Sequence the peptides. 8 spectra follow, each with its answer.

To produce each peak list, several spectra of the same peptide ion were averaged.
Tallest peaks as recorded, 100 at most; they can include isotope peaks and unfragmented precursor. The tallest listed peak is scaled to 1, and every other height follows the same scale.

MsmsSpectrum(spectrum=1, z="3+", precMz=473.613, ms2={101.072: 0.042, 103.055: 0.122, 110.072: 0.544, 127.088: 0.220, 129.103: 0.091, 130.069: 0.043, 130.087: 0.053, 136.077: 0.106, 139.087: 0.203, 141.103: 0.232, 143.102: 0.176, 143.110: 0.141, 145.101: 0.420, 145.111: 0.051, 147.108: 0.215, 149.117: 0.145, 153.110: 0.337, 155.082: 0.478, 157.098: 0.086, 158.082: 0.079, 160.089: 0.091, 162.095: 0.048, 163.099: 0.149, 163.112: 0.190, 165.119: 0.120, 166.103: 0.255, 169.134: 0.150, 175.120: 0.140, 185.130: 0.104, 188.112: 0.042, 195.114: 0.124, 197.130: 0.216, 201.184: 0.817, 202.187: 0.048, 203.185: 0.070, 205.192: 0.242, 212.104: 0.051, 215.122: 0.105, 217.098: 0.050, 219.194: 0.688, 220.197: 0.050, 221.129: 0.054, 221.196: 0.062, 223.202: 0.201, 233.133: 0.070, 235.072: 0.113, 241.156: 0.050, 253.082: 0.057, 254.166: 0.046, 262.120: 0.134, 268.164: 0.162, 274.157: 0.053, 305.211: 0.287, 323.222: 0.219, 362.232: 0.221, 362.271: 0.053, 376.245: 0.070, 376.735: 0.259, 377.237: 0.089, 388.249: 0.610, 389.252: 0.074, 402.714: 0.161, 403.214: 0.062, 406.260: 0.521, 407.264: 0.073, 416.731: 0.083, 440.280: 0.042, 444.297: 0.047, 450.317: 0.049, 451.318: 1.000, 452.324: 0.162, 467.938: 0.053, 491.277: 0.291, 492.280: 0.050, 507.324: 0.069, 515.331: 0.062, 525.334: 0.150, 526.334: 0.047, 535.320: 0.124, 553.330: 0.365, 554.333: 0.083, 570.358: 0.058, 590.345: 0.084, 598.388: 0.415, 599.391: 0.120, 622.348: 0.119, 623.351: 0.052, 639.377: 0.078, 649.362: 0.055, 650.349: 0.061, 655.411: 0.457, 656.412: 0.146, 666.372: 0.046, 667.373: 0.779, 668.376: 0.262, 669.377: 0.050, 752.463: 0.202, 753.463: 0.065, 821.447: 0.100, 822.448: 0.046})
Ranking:
  [iTRAQ8plex]-TFNPGFK[iTRAQ8plex] (confidence 99%)
Chemical formula: C53[13C]14H103N15[15N]2O16
Calculated mass: 1417.8179 Da
Bond coverage: 6 of 6
Protein match: 2-hydroxy-3-oxopropionate reductase (glxR, P77161)
Residues: 225-231
Fragment assignments: 451.318 (y(1) +K[iTRAQ8plex]), 598.388 (y(2) +F), 655.411 (y(3) +G), 752.463 (y(4) +P), 376.735 (y(4)(2+)), 406.260 (b(1) +[iTRAQ8plex]-T), 553.330 (b(2) +F), 667.373 (b(3) +N), 821.447 (b(5) +PG), 535.320 (b(2)-18), 649.362 (b(3)-18), 650.349 (b(3)-17), 525.334 (a(2)), 639.377 (a(3)), 467.938 (p-17(3+)), 305.211 (whole tag), 377.237 (y(4)(2+)+i), 407.264 (b(1)+i), 452.324 (y(1)+i), 526.334 (a(2)+i), 554.333 (b(2)+i), 599.391 (y(2)+i), 656.412 (y(3)+i), 668.376 (b(3)+i), 669.377 (b(3)+2i), 753.463 (y(4)+i), 822.448 (b(5)+i)

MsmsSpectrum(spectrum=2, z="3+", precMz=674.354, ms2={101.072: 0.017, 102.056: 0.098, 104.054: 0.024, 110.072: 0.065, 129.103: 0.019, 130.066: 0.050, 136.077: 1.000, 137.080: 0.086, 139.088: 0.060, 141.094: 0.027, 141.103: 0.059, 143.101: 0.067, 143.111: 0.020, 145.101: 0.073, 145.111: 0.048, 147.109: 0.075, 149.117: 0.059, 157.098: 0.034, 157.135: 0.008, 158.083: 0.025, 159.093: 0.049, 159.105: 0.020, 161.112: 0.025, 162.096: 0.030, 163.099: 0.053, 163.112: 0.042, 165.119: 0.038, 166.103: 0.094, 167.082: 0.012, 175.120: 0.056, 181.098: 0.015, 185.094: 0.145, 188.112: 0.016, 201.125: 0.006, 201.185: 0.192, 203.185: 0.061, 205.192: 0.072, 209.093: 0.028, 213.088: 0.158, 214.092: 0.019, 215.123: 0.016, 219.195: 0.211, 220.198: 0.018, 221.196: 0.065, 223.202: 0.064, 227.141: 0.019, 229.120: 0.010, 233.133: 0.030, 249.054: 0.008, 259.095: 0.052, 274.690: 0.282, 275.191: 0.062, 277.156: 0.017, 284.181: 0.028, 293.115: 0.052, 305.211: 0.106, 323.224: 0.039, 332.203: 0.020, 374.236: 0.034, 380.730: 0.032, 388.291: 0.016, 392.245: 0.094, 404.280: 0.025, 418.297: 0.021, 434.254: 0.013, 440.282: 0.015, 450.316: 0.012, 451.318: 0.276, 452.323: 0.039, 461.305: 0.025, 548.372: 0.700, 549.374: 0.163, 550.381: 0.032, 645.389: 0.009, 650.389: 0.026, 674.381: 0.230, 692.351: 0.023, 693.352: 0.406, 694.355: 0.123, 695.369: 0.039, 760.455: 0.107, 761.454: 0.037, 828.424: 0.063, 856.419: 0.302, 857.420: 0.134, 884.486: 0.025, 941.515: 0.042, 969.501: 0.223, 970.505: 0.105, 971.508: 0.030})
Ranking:
  [iTRAQ8plex]-SWDYLYEPDPK[iTRAQ8plex] (confidence 99%)
Chemical formula: C81[13C]14H137N19[15N]2O27
Calculated mass: 2020.0403 Da
Bond coverage: 8 of 10
Protein match: ATP synthase gamma chain (atpG, P0ABA6)
Residues: 203-213
Fragment assignments: 451.318 (y(1) +K[iTRAQ8plex]), 548.372 (y(2) +P), 274.690 (y(2)(2+)), 332.203 (y(3)(2+) +D), 760.455 (y(4) +P), 380.730 (y(4)(2+)), 392.245 (b(1) +[iTRAQ8plex]-S), 693.352 (b(3) +WD), 856.419 (b(4) +Y), 969.501 (b(5) +L), 645.389 (y(3)-18), 828.424 (a(4)), 941.515 (a(5)), 185.094 (internal PD-28), 213.088 (internal PD), 277.156 (internal YL), 293.115 (internal YE), 102.056 (E immonium), 136.077 (Y immonium), 159.093 (W immonium), 305.211 (whole tag), 137.080 (Y immonium+i), 214.092 (internal PD+i), 275.191 (y(2)(2+)+i), 452.323 (y(1)+i), 549.374 (y(2)+i), 550.381 (y(2)+2i), 694.355 (b(3)+i), 695.369 (b(3)+2i), 761.454 (y(4)+i), 857.420 (b(4)+i), 970.505 (b(5)+i), 971.508 (b(5)+2i)

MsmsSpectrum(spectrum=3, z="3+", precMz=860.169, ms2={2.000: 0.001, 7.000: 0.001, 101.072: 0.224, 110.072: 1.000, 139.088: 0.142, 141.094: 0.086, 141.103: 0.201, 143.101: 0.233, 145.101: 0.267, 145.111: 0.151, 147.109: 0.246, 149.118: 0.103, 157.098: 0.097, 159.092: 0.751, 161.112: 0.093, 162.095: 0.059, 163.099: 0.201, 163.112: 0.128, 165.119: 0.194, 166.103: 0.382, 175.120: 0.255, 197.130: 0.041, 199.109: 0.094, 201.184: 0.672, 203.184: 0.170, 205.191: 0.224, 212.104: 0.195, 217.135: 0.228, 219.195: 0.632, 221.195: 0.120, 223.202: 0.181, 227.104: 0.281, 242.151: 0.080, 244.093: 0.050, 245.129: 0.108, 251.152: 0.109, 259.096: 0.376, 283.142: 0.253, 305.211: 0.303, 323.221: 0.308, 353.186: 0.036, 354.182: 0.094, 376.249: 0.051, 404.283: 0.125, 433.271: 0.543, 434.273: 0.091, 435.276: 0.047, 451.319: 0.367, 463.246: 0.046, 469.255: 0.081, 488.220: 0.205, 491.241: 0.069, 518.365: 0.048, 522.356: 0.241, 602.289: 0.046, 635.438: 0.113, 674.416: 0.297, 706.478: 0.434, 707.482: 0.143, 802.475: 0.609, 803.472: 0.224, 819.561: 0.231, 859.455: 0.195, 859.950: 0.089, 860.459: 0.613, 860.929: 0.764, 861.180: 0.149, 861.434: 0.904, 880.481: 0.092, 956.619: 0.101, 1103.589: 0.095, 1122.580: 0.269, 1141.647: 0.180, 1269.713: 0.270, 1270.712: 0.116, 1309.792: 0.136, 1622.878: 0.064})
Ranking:
  [iTRAQ8plex]-QLQQPEIQPNAAHLALAK[iTRAQ8plex] (confidence 99%)
Chemical formula: C101[13C]14H192N32[15N]2O32
Calculated mass: 2577.4852 Da
Bond coverage: 11 of 17
Protein match: NAD-dependent protein deacylase (cobB, P75960)
Residues: 98-115
Fragment assignments: 451.319 (y(1) +K[iTRAQ8plex]), 522.356 (y(2) +A), 635.438 (y(3) +L), 706.478 (y(4) +A), 819.561 (y(5) +L), 956.619 (y(6) +H), 1309.792 (y(10)), 433.271 (b(1) +[iTRAQ8plex]-Q), 674.416 (b(3) +LQ), 802.475 (b(4) +Q), 1141.647 (b(7) +PEI), 1269.713 (b(8) +Q), 1622.878 (b(12)), 880.481 (b(13)(2+) +H), 518.365 (a(2)), 283.142 (internal PNA), 354.182 (internal QQP), 435.276 (internal HLAL), 491.241 (internal PNAAH), 101.072 (Q immonium), 110.072 (H immonium), 305.211 (whole tag), 434.273 (b(1)+i), 707.482 (y(4)+i), 803.472 (b(4)+i), 1270.712 (b(8)+i)

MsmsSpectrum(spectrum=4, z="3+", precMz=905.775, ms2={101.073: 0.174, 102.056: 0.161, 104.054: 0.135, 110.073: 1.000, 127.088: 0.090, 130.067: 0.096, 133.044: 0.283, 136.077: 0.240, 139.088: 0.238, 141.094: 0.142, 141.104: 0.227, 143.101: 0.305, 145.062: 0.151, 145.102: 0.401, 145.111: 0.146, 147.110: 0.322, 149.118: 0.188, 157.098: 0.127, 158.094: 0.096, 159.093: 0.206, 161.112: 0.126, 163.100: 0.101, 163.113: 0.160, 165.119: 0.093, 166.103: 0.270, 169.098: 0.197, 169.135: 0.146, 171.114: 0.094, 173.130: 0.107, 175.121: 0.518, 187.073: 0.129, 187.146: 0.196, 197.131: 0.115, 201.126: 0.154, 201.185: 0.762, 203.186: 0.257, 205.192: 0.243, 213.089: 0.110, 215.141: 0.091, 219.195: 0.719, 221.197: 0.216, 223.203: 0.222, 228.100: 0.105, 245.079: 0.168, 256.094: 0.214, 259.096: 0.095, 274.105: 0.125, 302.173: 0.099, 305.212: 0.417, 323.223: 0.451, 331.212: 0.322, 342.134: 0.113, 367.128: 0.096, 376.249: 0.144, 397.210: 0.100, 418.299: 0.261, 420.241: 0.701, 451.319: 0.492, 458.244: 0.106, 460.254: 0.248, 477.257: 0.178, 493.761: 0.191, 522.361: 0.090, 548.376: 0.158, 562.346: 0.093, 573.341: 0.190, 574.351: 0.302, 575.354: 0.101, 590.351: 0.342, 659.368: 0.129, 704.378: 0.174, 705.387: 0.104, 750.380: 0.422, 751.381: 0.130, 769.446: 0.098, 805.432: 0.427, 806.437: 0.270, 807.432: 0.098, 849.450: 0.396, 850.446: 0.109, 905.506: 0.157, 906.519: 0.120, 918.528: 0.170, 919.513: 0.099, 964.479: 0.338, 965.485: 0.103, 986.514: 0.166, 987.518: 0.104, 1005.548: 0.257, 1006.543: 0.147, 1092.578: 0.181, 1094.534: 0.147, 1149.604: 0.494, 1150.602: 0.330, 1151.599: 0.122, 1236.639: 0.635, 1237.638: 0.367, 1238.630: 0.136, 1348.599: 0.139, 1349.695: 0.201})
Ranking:
  [iTRAQ8plex]-N[Deamidated]GLC[Carbamidomethyl]VDEN[Deamidated]GTLSGSSLTMIEGVR (confidence 99%)
Chemical formula: C104[13C]7H187N30[15N]O43S2
Calculated mass: 2714.3046 Da
Bond coverage: 16 of 22
Protein match: N-acetylglucosamine-6-phosphate deacetylase (nagA, P0AF18)
Residues: 296-318
Fragment assignments: 175.121 (y(1) +R), 331.212 (y(3) +GV), 460.254 (y(4) +E), 573.341 (y(5) +I), 704.378 (y(6) +M), 805.432 (y(7) +T), 918.528 (y(8) +L), 1005.548 (y(9) +S), 1092.578 (y(10) +S), 1149.604 (y(11) +G), 1236.639 (y(12) +S), 420.241 (b(1) +[iTRAQ8plex]-N[Deamidated]), 590.351 (b(3) +GL), 750.380 (b(4) +C[Carbamidomethyl]), 849.450 (b(5) +V), 964.479 (b(6) +D), 158.094 (y(1)-17), 1348.599 (b(10)-18), 562.346 (a(3)), 256.094 (internal N[Deamidated]GT-18), 274.105 (internal N[Deamidated]GT), 302.173 (internal TLS), 102.056 (E immonium), 104.054 (M immonium), 133.044 (C(cam) immonium), 305.212 (whole tag), 705.387 (y(6)+i), 751.381 (b(4)+i), 806.437 (y(7)+i), 807.432 (y(7)+2i), 850.446 (b(5)+i), 965.485 (b(6)+i), 1006.543 (y(9)+i), 1150.602 (y(11)+i), 1151.599 (y(11)+2i), 1237.638 (y(12)+i), 1238.630 (y(12)+2i)

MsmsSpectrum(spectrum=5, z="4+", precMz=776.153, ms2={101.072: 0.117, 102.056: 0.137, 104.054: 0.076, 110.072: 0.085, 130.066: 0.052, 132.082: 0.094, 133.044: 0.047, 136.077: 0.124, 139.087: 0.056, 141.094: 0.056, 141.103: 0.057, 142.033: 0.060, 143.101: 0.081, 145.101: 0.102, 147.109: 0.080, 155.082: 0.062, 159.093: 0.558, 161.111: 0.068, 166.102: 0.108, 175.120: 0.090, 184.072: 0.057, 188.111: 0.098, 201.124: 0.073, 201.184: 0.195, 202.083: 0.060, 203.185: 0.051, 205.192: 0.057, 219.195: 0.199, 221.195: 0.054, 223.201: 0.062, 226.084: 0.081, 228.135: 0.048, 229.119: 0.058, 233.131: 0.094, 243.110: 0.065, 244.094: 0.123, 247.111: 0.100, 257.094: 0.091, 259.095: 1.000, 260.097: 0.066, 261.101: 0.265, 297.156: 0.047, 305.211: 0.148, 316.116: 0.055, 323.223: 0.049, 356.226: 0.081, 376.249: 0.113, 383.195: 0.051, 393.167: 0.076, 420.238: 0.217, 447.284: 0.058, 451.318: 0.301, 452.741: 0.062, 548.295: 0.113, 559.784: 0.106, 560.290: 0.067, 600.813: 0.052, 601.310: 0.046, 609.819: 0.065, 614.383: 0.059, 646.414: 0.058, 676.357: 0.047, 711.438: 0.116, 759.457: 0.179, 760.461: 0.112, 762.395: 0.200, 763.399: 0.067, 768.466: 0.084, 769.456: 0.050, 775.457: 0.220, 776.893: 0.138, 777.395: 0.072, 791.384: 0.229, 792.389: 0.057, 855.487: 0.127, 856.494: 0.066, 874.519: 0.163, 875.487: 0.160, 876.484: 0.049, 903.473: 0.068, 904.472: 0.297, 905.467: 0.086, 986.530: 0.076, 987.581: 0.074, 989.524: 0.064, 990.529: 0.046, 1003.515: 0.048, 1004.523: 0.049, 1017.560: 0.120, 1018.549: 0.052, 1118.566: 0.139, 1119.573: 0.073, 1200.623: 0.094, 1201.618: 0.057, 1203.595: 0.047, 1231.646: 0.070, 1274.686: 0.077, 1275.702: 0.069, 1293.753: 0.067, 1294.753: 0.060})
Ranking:
  [iTRAQ8plex]-N[Deamidated]QVDINEIQTAVEN[Deamidated]QLMSGPYK[iTRAQ8plex] (confidence 99%)
Chemical formula: C120[13C]14H217N33[15N]2O46S
Calculated mass: 3100.5848 Da
Bond coverage: 13 of 21
Protein match: Anaerobic ribonucleoside-triphosphate reductase (nrdD, P28903)
Residues: 54-75
Fragment assignments: 451.318 (y(1) +K[iTRAQ8plex]), 614.383 (y(2) +Y), 711.438 (y(3) +P), 356.226 (y(3)(2+)), 768.466 (y(4) +G), 855.487 (y(5) +S), 986.530 (y(6) +M), 420.238 (b(1) +[iTRAQ8plex]-N[Deamidated]), 548.295 (b(2) +Q), 762.395 (b(4) +VD), 875.487 (b(5) +I), 989.524 (b(6) +N), 1118.566 (b(7) +E), 1231.646 (b(8) +I), 101.072 (Q immonium), 102.056 (E immonium), 104.054 (M immonium), 136.077 (Y immonium), 305.211 (whole tag), 763.399 (b(4)+i), 856.494 (y(5)+i), 876.484 (b(5)+i), 990.529 (b(6)+i), 1119.573 (b(7)+i)

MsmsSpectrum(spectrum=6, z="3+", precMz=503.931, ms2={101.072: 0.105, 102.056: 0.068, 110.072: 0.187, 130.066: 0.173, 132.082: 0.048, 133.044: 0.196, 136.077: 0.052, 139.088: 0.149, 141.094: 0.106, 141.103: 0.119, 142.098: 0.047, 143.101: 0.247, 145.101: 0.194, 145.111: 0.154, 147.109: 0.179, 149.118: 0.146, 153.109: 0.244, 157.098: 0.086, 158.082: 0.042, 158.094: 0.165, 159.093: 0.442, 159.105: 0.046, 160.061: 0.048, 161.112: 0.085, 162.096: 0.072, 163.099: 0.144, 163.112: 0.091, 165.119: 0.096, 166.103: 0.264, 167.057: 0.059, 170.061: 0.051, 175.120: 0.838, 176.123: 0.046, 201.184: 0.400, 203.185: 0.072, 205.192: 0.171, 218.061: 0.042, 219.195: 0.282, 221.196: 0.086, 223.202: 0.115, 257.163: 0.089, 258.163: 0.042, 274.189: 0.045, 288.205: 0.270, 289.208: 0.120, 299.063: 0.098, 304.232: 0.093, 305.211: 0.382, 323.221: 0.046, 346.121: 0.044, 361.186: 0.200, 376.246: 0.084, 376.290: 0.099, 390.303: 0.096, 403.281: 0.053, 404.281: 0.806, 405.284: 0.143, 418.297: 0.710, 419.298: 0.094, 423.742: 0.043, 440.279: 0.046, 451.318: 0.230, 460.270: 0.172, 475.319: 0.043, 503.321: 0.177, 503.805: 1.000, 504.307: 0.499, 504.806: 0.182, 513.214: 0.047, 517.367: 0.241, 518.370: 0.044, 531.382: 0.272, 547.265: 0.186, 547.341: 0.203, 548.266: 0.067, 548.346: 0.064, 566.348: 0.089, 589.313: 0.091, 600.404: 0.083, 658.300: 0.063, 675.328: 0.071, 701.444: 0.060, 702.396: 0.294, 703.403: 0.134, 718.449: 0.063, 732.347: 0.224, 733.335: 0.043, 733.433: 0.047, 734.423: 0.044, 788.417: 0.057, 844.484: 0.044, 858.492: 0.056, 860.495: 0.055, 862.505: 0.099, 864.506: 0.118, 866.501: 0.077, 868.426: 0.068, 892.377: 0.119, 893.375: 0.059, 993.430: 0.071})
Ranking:
  [iTRAQ8plex]-VLTC[Carbamidomethyl]GQWGER (confidence 99%)
Chemical formula: C58[13C]7H104N19[15N]O19S
Calculated mass: 1508.7713 Da
Bond coverage: 8 of 9
Protein match: Bifunctional purine biosynthesis protein PurH (purH, P15639)
Residues: 364-373
Fragment assignments: 175.120 (y(1) +R), 361.186 (y(3) +GE), 547.265 (y(4) +W), 675.328 (y(5) +Q), 732.347 (y(6) +G), 892.377 (y(7) +C[Carbamidomethyl]), 993.430 (y(8) +T), 404.281 (b(1) +[iTRAQ8plex]-V), 517.367 (b(2) +L), 158.094 (y(1)-17), 658.300 (y(5)-17), 600.404 (b(3)-18), 376.290 (a(1)), 346.121 (internal C[Carbamidomethyl]GQ), 101.072 (Q immonium), 102.056 (E immonium), 133.044 (C(cam) immonium), 159.093 (W immonium), 305.211 (whole tag), 176.123 (y(1)+i), 405.284 (b(1)+i), 518.370 (b(2)+i), 548.266 (y(4)+i), 893.375 (y(7)+i)

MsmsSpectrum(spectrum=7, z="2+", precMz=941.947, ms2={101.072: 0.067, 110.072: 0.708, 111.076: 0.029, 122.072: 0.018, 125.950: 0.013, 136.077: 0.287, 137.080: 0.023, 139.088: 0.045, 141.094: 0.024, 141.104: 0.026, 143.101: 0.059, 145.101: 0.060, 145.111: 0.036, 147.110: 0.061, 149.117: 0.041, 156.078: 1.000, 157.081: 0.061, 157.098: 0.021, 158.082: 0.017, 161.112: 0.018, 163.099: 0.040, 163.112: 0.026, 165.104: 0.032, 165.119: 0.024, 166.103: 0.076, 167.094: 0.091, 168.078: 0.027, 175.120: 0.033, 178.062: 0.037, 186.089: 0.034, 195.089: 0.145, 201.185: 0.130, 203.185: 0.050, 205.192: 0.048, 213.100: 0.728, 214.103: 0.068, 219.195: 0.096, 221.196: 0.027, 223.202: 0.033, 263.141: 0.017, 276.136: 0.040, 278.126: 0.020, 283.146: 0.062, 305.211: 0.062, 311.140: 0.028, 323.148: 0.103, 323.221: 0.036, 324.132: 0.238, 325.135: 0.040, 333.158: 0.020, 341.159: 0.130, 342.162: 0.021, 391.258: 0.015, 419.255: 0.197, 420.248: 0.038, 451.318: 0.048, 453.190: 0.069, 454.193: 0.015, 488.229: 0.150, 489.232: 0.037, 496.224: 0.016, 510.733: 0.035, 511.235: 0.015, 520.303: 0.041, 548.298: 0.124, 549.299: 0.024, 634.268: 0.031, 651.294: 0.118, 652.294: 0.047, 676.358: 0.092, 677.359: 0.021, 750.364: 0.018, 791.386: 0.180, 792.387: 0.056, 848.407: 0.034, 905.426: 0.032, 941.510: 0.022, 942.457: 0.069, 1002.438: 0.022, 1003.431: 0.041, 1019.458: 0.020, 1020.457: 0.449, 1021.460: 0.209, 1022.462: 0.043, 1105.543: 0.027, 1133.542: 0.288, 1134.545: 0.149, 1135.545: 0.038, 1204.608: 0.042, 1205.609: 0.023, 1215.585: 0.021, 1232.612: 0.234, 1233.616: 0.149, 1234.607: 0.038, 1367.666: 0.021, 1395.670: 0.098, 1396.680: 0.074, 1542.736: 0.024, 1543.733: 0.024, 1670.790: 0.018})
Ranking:
  [iTRAQ8plex]-NEQDGGDLVYFQGH (confidence 99%)
Chemical formula: C75[13C]7H119N22[15N]O28
Calculated mass: 1881.8800 Da
Bond coverage: 13 of 13
Protein match: Pyruvate dehydrogenase E1 component (aceE, P0AFG8)
Residues: 130-143
Fragment assignments: 156.078 (y(1) +H), 213.100 (y(2) +G), 341.159 (y(3) +Q), 488.229 (y(4) +F), 651.294 (y(5) +Y), 750.364 (y(6) +V), 419.255 (b(1) +[iTRAQ8plex]-N), 548.298 (b(2) +E), 676.358 (b(3) +Q), 791.386 (b(4) +D), 848.407 (b(5) +G), 905.426 (b(6) +G), 1020.457 (b(7) +D), 1133.542 (b(8) +L), 1232.612 (b(9) +V), 1395.670 (b(10) +Y), 1542.736 (b(11) +F), 1670.790 (b(12) +Q), 195.089 (y(2)-18), 323.148 (y(3)-18), 324.132 (y(3)-17), 634.268 (y(5)-17), 1002.438 (b(7)-18), 1003.431 (b(7)-17), 1215.585 (b(9)-17), 391.258 (a(1)), 520.303 (a(2)), 1105.543 (a(8)), 1204.608 (a(9)), 1367.666 (a(10)), 186.089 (internal QG), 263.141 (internal VY), 276.136 (internal FQ), 283.146 (internal YF-28), 311.140 (internal YF), 333.158 (internal FQG), 496.224 (internal YFQG), 101.072 (Q immonium), 110.072 (H immonium), 136.077 (Y immonium), 305.211 (whole tag), 111.076 (H immonium+i), 137.080 (Y immonium+i), 157.081 (y(1)+i), 158.082 (y(1)+2i), 214.103 (y(2)+i), 325.135 (y(3)-17+i), 342.162 (y(3)+i), 489.232 (y(4)+i), 549.299 (b(2)+i), 652.294 (y(5)+i), 677.359 (b(3)+i), 792.387 (b(4)+i), 1021.460 (b(7)+i), 1022.462 (b(7)+2i), 1134.545 (b(8)+i), 1135.545 (b(8)+2i), 1205.609 (a(9)+i), 1233.616 (b(9)+i), 1234.607 (b(9)+2i), 1396.680 (b(10)+i), 1543.733 (b(11)+i)

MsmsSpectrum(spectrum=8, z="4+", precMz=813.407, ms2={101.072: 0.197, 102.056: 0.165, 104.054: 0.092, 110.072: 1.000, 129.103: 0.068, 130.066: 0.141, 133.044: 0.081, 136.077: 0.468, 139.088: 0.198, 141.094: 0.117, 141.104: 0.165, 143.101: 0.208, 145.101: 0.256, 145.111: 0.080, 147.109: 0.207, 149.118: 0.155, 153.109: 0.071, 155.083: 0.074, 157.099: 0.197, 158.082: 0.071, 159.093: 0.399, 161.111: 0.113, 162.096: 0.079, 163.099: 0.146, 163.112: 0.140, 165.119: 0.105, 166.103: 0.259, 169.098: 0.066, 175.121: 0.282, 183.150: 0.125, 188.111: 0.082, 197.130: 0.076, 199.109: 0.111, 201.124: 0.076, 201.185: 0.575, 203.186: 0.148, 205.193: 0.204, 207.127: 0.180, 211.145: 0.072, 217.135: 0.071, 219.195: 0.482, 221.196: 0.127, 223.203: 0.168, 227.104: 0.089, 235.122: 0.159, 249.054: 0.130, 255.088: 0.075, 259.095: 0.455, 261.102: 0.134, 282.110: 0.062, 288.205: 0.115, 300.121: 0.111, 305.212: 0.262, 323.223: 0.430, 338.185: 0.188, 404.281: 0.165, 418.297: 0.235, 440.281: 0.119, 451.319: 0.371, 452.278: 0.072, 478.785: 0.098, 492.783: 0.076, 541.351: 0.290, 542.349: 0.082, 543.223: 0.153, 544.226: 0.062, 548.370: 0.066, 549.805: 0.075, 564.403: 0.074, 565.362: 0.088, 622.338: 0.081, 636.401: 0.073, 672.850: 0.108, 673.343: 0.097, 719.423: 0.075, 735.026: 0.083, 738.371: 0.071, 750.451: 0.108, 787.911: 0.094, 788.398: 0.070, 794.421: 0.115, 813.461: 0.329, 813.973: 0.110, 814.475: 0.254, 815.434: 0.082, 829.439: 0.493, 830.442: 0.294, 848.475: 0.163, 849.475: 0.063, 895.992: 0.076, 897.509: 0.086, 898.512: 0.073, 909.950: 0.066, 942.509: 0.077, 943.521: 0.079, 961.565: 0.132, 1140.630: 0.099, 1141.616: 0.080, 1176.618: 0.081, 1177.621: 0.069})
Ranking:
  [iTRAQ8plex]-VISDEIHMDMVWGEQPHIPWSNVAR (confidence 99%)
Chemical formula: C138[13C]7H220N39[15N]O41S2
Calculated mass: 3249.6006 Da
Bond coverage: 12 of 24
Protein match: Protein MalY (malY, P23256)
Residues: 198-222
Fragment assignments: 175.121 (y(1) +R), 829.439 (y(7)), 942.509 (y(8) +I), 1176.618 (y(10) +PH), 404.281 (b(1) +[iTRAQ8plex]-V), 719.423 (b(4) +ISD), 848.475 (b(5) +E), 961.565 (b(6) +I), 549.805 (b(7)(2+) +H), 672.850 (b(9)(2+) +MD), 738.371 (b(10)(2+) +M), 787.911 (b(11)(2+) +V), 943.521 (b(6)-18), 101.072 (Q immonium), 102.056 (E immonium), 104.054 (M immonium), 110.072 (H immonium), 159.093 (W immonium), 305.212 (whole tag), 673.343 (b(9)(2+)+i), 830.442 (y(7)+i), 849.475 (b(5)+i), 1177.621 (y(10)+i)

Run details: Taxon: Escherichia coli. Fragmentation method: HCD.